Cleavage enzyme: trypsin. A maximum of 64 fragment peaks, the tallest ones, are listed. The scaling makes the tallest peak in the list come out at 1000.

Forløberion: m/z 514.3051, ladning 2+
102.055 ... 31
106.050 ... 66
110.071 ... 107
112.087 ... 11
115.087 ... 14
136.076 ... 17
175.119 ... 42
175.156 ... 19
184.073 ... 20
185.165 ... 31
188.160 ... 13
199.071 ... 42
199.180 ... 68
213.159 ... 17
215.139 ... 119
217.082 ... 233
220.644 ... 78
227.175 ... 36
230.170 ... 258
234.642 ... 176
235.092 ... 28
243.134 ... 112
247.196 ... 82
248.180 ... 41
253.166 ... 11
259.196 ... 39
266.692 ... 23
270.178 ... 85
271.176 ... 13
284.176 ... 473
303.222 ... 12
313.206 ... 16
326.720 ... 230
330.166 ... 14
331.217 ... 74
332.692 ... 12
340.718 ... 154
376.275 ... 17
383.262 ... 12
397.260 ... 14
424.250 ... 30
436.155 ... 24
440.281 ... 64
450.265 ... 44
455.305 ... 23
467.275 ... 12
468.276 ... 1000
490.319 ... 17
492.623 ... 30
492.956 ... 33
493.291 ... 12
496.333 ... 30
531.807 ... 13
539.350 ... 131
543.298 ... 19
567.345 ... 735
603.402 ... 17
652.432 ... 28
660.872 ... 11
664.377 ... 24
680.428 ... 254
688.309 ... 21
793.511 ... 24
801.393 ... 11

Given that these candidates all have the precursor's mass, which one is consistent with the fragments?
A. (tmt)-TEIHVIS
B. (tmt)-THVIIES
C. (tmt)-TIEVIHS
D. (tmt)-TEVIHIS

Option B. b and y ions matched to peaks: 2 for A, 9 for B, 2 for C and 2 for D.

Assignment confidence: fairly high
Peak identities: 102.06 Imm-E | 106.05 y1 | 110.07 Imm-H | 185.17 int. VI-CO | 199.18 int. II-CO | 213.16 int. VI | 215.14 int. IE-CO | 217.08 y2-H2O | 227.18 int. II | 230.17 whole tag | 235.09 y2 | 243.13 int. IE | 303.22 a1 | 330.17 y3-H2O | 331.22 b1 | 340.72 b4 2+ | 397.26 b5 2+ | 440.28 a2 | 450.27 b2-H2O | 468.28 b2 | 539.35 a3 | 567.35 b3 | 652.43 a4 | 680.43 b4 | 793.51 b5